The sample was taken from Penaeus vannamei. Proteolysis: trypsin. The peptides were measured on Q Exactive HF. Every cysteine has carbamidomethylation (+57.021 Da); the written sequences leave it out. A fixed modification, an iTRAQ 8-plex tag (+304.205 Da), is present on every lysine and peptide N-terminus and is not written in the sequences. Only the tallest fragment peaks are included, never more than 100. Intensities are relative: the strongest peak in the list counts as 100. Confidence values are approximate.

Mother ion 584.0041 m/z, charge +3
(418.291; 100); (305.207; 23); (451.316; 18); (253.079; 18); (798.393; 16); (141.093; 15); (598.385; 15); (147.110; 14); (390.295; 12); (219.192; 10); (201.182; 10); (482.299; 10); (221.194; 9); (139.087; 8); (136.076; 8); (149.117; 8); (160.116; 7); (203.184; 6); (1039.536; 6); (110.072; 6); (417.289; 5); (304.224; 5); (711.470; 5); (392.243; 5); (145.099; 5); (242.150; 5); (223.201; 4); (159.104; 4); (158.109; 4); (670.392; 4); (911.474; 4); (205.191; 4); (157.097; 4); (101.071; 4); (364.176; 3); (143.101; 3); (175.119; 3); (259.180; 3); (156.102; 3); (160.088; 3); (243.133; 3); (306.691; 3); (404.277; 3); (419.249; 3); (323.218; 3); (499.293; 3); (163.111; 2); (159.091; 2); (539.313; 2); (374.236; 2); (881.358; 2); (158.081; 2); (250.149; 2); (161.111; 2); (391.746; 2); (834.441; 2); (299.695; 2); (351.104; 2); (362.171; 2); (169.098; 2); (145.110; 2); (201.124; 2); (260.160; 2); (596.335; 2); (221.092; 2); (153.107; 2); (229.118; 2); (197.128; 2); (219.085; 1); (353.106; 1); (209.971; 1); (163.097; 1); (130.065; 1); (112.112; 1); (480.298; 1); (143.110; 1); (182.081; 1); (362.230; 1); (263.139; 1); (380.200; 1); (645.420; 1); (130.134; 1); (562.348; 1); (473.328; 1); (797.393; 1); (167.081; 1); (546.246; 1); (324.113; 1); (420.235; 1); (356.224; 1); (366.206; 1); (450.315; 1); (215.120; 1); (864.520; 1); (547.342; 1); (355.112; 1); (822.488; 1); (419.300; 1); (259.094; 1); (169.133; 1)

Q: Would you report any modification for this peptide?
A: No modifications to list.

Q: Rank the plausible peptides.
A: SFGSDLQIFK (firm, 99%)

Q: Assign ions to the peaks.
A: 101.07 (immonium Q), 299.70 (y2^2), 392.24 (b1), 451.32 (y1), 539.31 (b2), 596.34 (b3), 598.39 (y2), 711.47 (y3), 798.39 (b5), 911.47 (b6), 1039.54 (b7)